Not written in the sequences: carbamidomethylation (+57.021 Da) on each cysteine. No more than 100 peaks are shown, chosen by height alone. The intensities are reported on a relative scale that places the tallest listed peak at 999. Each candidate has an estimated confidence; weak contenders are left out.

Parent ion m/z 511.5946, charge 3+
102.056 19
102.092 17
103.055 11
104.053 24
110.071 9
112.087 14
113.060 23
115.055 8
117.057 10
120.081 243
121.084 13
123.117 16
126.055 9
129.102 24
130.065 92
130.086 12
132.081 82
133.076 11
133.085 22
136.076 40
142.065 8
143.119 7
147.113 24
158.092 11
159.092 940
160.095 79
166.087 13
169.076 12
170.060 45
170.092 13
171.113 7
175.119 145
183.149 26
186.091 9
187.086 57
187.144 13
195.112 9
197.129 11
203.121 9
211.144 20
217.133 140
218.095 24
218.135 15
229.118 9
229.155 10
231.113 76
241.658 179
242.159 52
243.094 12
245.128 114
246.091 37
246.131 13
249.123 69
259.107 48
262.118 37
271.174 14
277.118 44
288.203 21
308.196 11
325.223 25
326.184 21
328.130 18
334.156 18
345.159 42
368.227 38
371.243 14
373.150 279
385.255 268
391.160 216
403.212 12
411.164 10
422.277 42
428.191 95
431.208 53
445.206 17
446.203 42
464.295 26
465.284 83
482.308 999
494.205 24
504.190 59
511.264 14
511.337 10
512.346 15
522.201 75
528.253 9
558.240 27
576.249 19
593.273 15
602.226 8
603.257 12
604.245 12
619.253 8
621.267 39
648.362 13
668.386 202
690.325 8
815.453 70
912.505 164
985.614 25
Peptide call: EFNMVPFWPPIR (high)
Mods: none; Formula: C75H105N17O16S; Theoretical neutral mass: 1531.7646 Da; Precursor mass error: -1.7 ppm; Share of listed intensity explained: 82%; Bonds covered: 10 of 11; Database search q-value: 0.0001; Protein match: 5,6-dihydroxyindole-2-carboxylic acid oxidase (tyrp1b, Q6DGE4); Location: 428-439; Species: Danio rerio
Interpreted peaks: {"482.31": "y4", "159.09": "immonium W", "373.15": "b3-H2O", "385.26": "y3", "120.08": "immonium F", "391.16": "b3", "668.39": "y5", "241.66": "y4++", "912.51": "y7", "175.12": "y1", "217.13": "internal PF-CO", "245.13": "internal PF", "465.28": "y4-NH3", "160.10": "immonium W isotope", "522.20": "b4", "815.45": "y6", "249.12": "a2", "504.19": "b4-H2O", "431.21": "internal PFW", "242.16": "y4++ isotope", "259.11": "b2-H2O", "277.12": "b2", "345.16": "internal NMV", "621.27": "b5", "368.23": "y3-NH3", "262.12": "internal FN", "246.09": "internal NM", "464.30": "y4-H2O", "183.15": "internal PI-CO", "494.21": "a4", "218.10": "internal NM-CO", "104.05": "immonium M", "326.18": "y5-NH3++", "288.20": "y2", "211.14": "internal PI", "102.06": "a1", "334.16": "internal FW", "218.14": "internal PF-CO isotope", "593.27": "a5", "112.09": "immonium R-NH3", "271.17": "y2-NH3", "121.08": "immonium F isotope", "246.13": "internal PF isotope", "604.25": "b5-NH3", "603.26": "b5-H2O", "197.13": "internal VP", "158.09": "y1-NH3", "308.20": "internal PPI", "195.11": "internal PP"}

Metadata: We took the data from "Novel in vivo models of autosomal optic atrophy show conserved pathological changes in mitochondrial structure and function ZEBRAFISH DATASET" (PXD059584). The sample material stems from Danio rerio. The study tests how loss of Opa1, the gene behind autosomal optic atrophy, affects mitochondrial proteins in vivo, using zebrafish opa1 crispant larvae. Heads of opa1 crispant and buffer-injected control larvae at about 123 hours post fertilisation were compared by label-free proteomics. The proteins had been digested by trypsin. Source instrument: Q Exactive. Peaks come from MaxQuant's processed lists, in which most multiply charged fragments are given as 1+.